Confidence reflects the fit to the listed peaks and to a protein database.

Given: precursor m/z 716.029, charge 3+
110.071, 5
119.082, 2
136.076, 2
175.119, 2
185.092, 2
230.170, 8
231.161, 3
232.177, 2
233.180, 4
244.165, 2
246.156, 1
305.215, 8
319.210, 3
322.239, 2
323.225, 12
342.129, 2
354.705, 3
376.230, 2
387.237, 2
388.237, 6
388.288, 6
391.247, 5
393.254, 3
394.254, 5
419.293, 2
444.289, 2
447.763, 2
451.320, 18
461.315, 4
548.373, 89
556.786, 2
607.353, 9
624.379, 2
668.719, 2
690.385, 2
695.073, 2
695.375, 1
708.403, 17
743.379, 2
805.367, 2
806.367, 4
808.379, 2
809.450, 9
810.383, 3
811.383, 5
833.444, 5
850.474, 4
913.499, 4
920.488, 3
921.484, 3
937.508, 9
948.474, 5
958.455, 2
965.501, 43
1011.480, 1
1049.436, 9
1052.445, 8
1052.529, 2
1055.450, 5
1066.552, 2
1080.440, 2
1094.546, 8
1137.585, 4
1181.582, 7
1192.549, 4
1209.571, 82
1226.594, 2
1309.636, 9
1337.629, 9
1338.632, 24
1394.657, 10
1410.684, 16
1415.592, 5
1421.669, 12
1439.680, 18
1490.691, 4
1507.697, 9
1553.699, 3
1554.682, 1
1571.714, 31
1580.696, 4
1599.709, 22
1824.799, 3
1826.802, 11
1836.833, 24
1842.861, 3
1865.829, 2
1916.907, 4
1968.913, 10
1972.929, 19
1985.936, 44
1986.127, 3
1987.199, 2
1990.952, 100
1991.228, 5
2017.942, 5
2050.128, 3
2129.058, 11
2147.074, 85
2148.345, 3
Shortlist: {"(+304.21)-RYPEDEDQTC(+57.02)PK(+304.21)": "confident, 99%"}
Modified residues: a TMTpro tag on the N-terminus, carbamidomethylation on C10 and a TMTpro tag on K12; Matched intensity: 37%; Cleavages seen: 10 of 11; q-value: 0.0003; Species: Rattus norvegicus; Measured neutral mass: 2145.065 Da; Order taken from the database: P3-E4
Peaks accounted for:
ion	m/z
imm Y	136.076
b1++	231.161
tag ion	305.215
int. PED	342.129
y3++	354.705
y1+	451.320
b1+	461.315
y2+	548.373
b2-NH3+	607.353
b2+	624.379
y3+	708.403
y4+	809.450
b4-NH3+	833.444
b4+	850.474
y5-NH3+	920.488
y5-NH3+ isotope	921.484
y5+	937.508
b5-NH3+	948.474
b5+	965.501
y6+	1052.529
a6+	1066.552
b6+	1094.546
y7+	1181.582
b7-NH3+	1192.549
b7+	1209.571
a8+	1309.636
b8+	1337.629
b10-H2O+	1580.696

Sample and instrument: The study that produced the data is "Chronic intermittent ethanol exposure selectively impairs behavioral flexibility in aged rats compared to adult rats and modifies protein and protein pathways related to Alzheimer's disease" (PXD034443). The sample was sourced from Rattus norvegicus. Sample details: material: hippocampus; time: young adult (8 weeks old at start); tmt mix: ethanol gavage and water gavage rats; fraction: 15. Cleavage enzyme: trypsin. MS/MS acquired on Q Exactive HF.